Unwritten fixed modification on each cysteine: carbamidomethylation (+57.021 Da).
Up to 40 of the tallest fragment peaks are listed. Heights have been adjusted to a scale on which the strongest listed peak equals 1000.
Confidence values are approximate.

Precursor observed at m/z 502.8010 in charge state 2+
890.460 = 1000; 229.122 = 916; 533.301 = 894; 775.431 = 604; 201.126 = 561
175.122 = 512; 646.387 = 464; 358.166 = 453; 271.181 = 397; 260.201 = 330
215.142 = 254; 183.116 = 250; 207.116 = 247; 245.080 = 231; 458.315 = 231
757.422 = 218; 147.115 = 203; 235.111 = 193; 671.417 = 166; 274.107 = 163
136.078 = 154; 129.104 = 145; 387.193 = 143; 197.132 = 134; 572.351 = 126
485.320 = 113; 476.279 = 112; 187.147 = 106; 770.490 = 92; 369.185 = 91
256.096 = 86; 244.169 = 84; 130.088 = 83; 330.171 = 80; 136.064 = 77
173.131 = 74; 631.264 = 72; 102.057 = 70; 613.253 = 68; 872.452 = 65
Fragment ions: y1-H2O at 129.10; y1-NH3 at 130.09; Y immonium at 136.08; y1 at 147.12; a2 at 207.12; b2 at 235.11; y2 at 244.17; y5 at 572.35; y6 at 671.42; y7 at 770.49
Likeliest peptide: AYVVITNPK
Posterior probability: 90%
Modified residues: none; Mass error: +17.1 ppm; Bonds covered: 5 of 8; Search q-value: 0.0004; Neutral mass: 1003.587 Da; Order not fixed by the main ion series: A1-Y2, I5-N7
Likely also present: IDEIGSEIK, 2+, precursor 502.28. Ions: b2 at 229.12; y2 at 260.20; b3 at 358.17; y4 at 476.28; y5 at 533.30; y6 at 646.39; y7 at 775.43; y8 at 890.46

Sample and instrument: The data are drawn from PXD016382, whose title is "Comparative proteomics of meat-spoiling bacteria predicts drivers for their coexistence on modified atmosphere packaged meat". Experimental condition: material: bacterial cells; medium: meat simulation medium; time: exponential growth phase. Enzyme: trypsin. Spectra were acquired by HCD fragmentation; the instrument was Q Exactive HF-X.